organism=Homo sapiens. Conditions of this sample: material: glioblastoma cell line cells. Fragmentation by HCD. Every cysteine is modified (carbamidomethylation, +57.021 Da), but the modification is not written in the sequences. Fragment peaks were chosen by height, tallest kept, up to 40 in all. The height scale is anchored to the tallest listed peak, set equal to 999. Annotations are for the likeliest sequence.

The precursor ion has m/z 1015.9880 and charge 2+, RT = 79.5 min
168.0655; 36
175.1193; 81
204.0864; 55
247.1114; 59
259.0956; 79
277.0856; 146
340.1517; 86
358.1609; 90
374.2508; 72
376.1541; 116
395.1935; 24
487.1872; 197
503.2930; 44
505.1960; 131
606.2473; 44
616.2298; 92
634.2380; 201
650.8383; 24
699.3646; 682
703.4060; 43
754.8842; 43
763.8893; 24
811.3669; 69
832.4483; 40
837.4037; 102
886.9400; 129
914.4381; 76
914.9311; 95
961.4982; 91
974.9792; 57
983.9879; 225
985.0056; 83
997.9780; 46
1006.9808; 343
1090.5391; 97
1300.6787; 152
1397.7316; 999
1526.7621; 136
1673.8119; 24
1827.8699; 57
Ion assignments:
175.1193	y1
247.1114	internal VM(ox)
259.0956	b2
277.0856	internal M(ox)E
340.1517	b3-H2O
358.1609	b3
374.2508	y3
376.1541	internal EVM(ox)
487.1872	b4-H2O
503.2930	y4
505.1960	b4
606.2473	a5
616.2298	b5-H2O
634.2380	b5
650.8383	y11²⁺
699.3646	y12²⁺
703.4060	y6
754.8842	y13-H2O²⁺
763.8893	y13²⁺
832.4483	y7
837.4037	y14²⁺
886.9400	y15²⁺
961.4982	y8
983.9879	prec-CH4SO²⁺
1006.9808	prec-H2O²⁺
1090.5391	y9
1300.6787	y11
1397.7316	y12
1526.7621	y13
1673.8119	y14
Proposed peptide: EEVM(ox)EPPLEEESLEAKR (99%)
Modified residues: oxidation on M4
Monoisotopic mass: 2029.9514 Da
Explained intensity: 88%
Organism: Homo sapiens
Neutral mass: 2029.961 Da